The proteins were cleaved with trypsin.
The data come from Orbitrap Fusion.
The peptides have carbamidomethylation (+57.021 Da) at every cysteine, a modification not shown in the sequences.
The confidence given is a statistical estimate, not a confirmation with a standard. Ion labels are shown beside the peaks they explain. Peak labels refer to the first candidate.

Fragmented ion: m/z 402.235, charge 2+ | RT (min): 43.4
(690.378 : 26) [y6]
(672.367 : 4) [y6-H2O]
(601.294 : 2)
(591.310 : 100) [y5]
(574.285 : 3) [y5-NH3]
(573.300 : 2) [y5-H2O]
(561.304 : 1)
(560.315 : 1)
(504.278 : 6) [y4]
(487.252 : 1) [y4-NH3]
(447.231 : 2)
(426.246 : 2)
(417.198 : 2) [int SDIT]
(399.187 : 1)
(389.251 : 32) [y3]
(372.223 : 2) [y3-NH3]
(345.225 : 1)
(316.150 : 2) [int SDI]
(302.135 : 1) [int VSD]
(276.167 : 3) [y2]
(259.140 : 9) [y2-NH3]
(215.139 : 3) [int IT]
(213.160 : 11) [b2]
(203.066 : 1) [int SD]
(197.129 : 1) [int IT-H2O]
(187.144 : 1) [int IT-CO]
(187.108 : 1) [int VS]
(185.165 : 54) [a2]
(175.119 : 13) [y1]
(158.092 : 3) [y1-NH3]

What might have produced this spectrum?
IVSDITR (confidence 98%)